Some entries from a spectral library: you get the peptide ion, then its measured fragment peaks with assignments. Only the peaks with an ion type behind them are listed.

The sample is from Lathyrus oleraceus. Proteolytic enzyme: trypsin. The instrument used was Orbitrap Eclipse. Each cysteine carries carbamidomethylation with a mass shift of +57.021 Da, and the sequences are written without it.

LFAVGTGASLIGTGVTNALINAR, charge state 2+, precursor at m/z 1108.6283
- 120.081 (I=43) [immonium F]
- 175.119 (I=74) [y1+]
- 233.164 (I=155) [a2+]
- 246.156 (I=40) [y2+]
- 261.159 (I=235) [b2+]
- 332.197 (I=322) [b3+]
- 360.199 (I=134) [y3+]
- 473.282 (I=78) [y4+]
- 586.373 (I=47) [y5+]
- 628.344 (I=35) [b7-H2O+]
- 699.388 (I=86) [b8-H2O+]
- 771.446 (I=78) [y7+]
- 786.417 (I=66) [b9-H2O+]
- 872.499 (I=176) [y8+]
- 899.502 (I=42) [b10-H2O+]
- 971.566 (I=55) [y9+]
- 1028.585 (I=312) [y10+]
- 1129.637 (I=207) [y11+]
- 1169.640 (I=86) [y12-NH3+]
- 1186.654 (I=976) [y12+]
- 1187.658 (I=1000) [y12+ isotope]
- 1282.720 (I=51) [y13-NH3+]
- 1299.740 (I=416) [y13+]
- 1300.742 (I=574) [y13+ isotope]
- 1412.820 (I=143) [y14+]
- 1413.827 (I=243) [y14+ isotope]
- 1499.852 (I=203) [y15+]
- 1570.884 (I=38) [y16+]
- 1627.920 (I=91) [y17+]
- 1785.984 (I=52) [y19+]
ID confidence: 0.99

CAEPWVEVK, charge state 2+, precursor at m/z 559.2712
- 84.044 (I=62) [immonium E-H2O]
- 84.081 (I=78) [immonium K-NH3]
- 102.055 (I=70) [immonium E]
- 129.102 (I=209) [y1-H2O+]
- 130.086 (I=119) [y1-NH3+]
- 133.043 (I=135) [a1+]
- 147.113 (I=228) [y1+]
- 159.091 (I=63) [immonium W]
- 204.080 (I=701) [a2+]
- 232.075 (I=480) [b2+]
- 246.181 (I=153) [y2+]
- 256.145 (I=62) [int(PW-CO)]
- 284.139 (I=196) [int(PW)]
- 343.108 (I=60) [b3-H2O+]
- 357.213 (I=129) [y3-H2O+]
- 361.117 (I=483) [b3+]
- 375.224 (I=125) [y3+]
- 379.216 (I=122) [y6++]
- 383.210 (I=150) [int(PWV)]
- 415.196 (I=55) [int(WVE)]
- 474.292 (I=191) [y4+]
- 512.250 (I=302) [int(EPWV)]
- 550.271 (I=70) [prec-H2O++]
- 611.316 (I=137) [int(PWVEV)]
- 757.422 (I=1000) [y6+]
- 868.453 (I=192) [y7-H2O+]
- 886.462 (I=279) [y7+]
- 957.497 (I=103) [y8+]
ID confidence: 0.99

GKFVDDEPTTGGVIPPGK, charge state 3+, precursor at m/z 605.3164
- 120.081 (I=38) [immonium F]
- 129.102 (I=138) [y1-H2O+]
- 147.113 (I=17) [y1+]
- 169.097 (I=16) [b2-NH3+]
- 171.113 (I=23) [int(PT-CO)]
- 181.097 (I=20) [int(PT-H2O)]
- 186.124 (I=102) [b2+]
- 199.107 (I=17) [int(PT)]
- 204.134 (I=25) [y2+]
- 216.098 (I=18) [int(TGG)]
- 231.061 (I=17) [int(DD)]
- 283.177 (I=17) [y3-H2O+]
- 301.187 (I=153) [y3+]
- 333.193 (I=38) [b3+]
- 360.104 (I=26) [int(DDE)]
- 380.230 (I=60) [y4-H2O+]
- 398.240 (I=1000) [y4+]
- 432.261 (I=45) [b4+]
- 477.198 (I=19) [int(FVDD)]
- 511.324 (I=134) [y5+]
- 512.298 (I=28) [y11++]
- 513.268 (I=23) [int(PTTGGV)]
- 536.752 (I=26) [b10-H2O++]
- 547.288 (I=33) [b5+]
- 593.771 (I=19) [b12-H2O++]
- 599.310 (I=18) [prec-H2O+++]
- 644.300 (I=20) [b6-H2O+]
- 662.314 (I=51) [b6+]
- 667.413 (I=91) [y7+]
- 724.435 (I=174) [y8+]
- 763.364 (I=18) [a7+]
- 773.344 (I=35) [b7-H2O+]
- 791.354 (I=191) [b7+]
- 825.481 (I=104) [y9+]
- 926.528 (I=34) [y10+]
- 971.445 (I=54) [b9-H2O+]
- 989.455 (I=46) [b9+]
- 1005.567 (I=27) [y11-H2O+]
- 1090.504 (I=20) [b10+]
- 1186.528 (I=17) [b12-H2O+]
- 1204.543 (I=80) [b12+]
- 1303.610 (I=57) [b13+]
ID confidence: 0.99

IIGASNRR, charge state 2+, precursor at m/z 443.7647
- 86.096 (I=1000) [immonium L/I]
- 112.087 (I=48) [immonium R-NH3]
- 157.108 (I=13) [y1-H2O+]
- 158.092 (I=13) [y1-NH3+]
- 171.113 (I=18) [int(IG)]
- 175.119 (I=344) [y1+]
- 199.180 (I=794) [a2+]
- 227.176 (I=120) [b2+]
- 242.150 (I=12) [int(IGA)]
- 266.651 (I=17) [y4++]
- 284.197 (I=74) [b3+]
- 302.170 (I=32) [y5++]
- 330.681 (I=176) [y6++]
- 331.220 (I=29) [y2+]
- 378.218 (I=20) [y7-H2O++]
- 378.710 (I=48) [y7-NH3++]
- 387.223 (I=597) [y7++]
- 428.238 (I=29) [y3-NH3+]
- 434.759 (I=138) [prec-H2O++]
- 435.251 (I=68) [prec-NH3++]
- 515.269 (I=70) [y4-NH3+]
- 532.295 (I=51) [y4+]
- 586.305 (I=52) [y5-NH3+]
- 603.331 (I=32) [y5+]
- 642.342 (I=65) [y6-H2O+]
- 643.327 (I=801) [y6-NH3+]
- 660.353 (I=532) [y6+]
- 684.414 (I=19) [a7+]
- 712.407 (I=62) [b7+]
- 755.423 (I=13) [y7-H2O+]
- 756.410 (I=192) [y7-NH3+]
- 773.436 (I=108) [y7+]
ID confidence: 0.99

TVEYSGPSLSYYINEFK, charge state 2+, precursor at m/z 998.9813
- 129.102 (I=54) [y1-H2O+]
- 136.076 (I=180) [immonium Y]
- 147.113 (I=51) [y1+]
- 173.129 (I=1000) [a2+]
- 200.139 (I=163) [int(IN-CO)]
- 201.124 (I=515) [b2+]
- 228.135 (I=74) [int(IN)]
- 229.119 (I=68) [int(VE)]
- 265.119 (I=160) [int(EY-CO)]
- 275.103 (I=83) [int(EY-H2O)]
- 293.116 (I=91) [int(EY)]
- 294.182 (I=182) [y2+]
- 312.156 (I=64) [b3-H2O+]
- 330.167 (I=532) [b3+]
- 391.200 (I=84) [int(YIN)]
- 405.214 (I=64) [y3-H2O+]
- 414.167 (I=62) [int(SYY)]
- 423.225 (I=71) [y3+]
- 493.233 (I=85) [b4+]
- 520.240 (I=75) [y4-NH3+]
- 537.269 (I=316) [y4+]
- 562.253 (I=56) [b5-H2O+]
- 619.275 (I=48) [b6-H2O+]
- 650.352 (I=236) [y5+]
- 680.845 (I=56) [y11++]
- 681.345 (I=85) [y11++ isotope]
- 711.338 (I=48) [int(PSLSYY)]
- 813.415 (I=271) [y6+]
- 976.479 (I=198) [y7+]
- 1046.489 (I=46) [y8-NH3+]
- 1063.510 (I=475) [y8+]
- 1064.514 (I=561) [y8+ isotope]
- 1176.591 (I=104) [y9+]
- 1263.626 (I=56) [y10+]
- 1343.662 (I=55) [y11-NH3+]
- 1360.679 (I=273) [y11+]
- 1417.700 (I=256) [y12+]
- 1487.717 (I=60) [y13-NH3+]
- 1504.730 (I=205) [y13+]
ID confidence: 0.99